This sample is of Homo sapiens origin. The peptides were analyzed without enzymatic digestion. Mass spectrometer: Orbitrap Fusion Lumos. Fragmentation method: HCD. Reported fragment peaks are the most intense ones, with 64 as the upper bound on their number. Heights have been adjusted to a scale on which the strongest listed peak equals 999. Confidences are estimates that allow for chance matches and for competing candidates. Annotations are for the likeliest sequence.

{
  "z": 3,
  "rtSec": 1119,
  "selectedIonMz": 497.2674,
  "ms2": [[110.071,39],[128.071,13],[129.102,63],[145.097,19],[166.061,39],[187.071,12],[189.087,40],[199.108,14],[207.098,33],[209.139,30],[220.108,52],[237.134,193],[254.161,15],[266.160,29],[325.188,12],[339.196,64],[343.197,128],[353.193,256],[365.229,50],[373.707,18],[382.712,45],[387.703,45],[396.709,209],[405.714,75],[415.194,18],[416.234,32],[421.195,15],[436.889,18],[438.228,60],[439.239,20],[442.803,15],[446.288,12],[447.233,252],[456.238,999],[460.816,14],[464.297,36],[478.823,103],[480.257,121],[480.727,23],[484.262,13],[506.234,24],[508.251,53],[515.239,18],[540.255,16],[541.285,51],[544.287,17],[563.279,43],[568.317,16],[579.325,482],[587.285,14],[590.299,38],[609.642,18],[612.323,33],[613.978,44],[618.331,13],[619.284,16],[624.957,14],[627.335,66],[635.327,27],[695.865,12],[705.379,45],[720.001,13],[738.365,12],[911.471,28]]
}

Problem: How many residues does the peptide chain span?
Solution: Peptide length = 13 residues.

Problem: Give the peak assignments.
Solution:
* 207.10 = y_2
* 415.19 = y_4
* 911.47 = y_8
* 456.24 = y_8 2+
* 627.34 = y_11 2+
* 695.87 = y_12 2+
* 237.13 = b_2
* 365.23 = b_3
* 464.30 = b_4
* 579.33 = b_5
* 189.09 = y_2-H2O
* 447.23 = y_8-H2O 2+
* 618.33 = y_11-H2O 2+
* 446.29 = b_4-H2O
* 209.14 = a_2
* 187.07 = internal DA
* 254.16 = internal PR
* 266.16 = internal HK
* 343.20 = internal KVD
* 480.26 = internal HKVD
* 568.32 = internal PRKDA
* 705.38 = internal PRKDAH
* 110.07 = imm. H

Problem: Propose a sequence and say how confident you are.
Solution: VHKVDPRKDAHST
Conf.: confident, 99%

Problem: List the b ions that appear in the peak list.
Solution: b2, b3, b4 and b5.